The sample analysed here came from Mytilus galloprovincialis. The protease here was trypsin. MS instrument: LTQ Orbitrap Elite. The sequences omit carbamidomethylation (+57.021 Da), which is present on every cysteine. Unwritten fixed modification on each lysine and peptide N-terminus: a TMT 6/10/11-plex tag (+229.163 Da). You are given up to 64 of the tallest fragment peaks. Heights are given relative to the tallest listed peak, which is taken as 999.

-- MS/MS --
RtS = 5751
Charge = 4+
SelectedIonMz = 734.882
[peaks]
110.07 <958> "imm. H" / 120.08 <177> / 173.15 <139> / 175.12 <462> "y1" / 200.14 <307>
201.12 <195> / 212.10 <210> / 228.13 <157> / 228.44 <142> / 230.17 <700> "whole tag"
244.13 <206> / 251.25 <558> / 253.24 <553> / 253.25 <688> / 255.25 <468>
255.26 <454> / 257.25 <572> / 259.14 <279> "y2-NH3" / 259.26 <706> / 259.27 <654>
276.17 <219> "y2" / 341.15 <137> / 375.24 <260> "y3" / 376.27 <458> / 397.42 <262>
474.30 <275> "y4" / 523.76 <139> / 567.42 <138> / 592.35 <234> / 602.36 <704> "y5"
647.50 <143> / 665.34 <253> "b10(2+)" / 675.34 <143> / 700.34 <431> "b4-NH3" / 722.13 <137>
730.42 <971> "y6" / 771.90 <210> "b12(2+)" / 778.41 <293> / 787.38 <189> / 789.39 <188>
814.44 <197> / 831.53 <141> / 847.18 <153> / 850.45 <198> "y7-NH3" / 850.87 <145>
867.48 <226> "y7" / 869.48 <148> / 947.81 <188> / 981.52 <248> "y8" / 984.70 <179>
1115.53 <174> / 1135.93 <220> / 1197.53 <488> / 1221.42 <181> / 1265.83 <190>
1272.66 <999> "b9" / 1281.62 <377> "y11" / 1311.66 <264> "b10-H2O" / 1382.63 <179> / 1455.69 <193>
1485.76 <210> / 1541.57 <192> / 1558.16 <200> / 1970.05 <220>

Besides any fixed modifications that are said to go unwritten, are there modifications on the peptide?
Yes, namely deamidation on N9.

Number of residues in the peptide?
24 residues.

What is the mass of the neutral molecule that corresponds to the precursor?
Taking the proton mass 1.00728 off the m/z and then multiplying by 4 gives 2935.499 Da.

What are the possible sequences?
{"ESDRIVEVN(deam)GVNIGNENHQQVVTR": "85%"}

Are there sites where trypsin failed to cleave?
It contains 1, located after R4.

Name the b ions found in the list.
b9, b10 and b12.

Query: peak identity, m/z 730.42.
It is y6 at m/z 730.42: the last 6 residues (QQVVTR), charge 1+.

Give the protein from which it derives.
Na(+)/H(+) exchange regulatory cofactor NHE-RF1 (MGAL_10B090183, A0A8B6EU84), residues 55 to 78.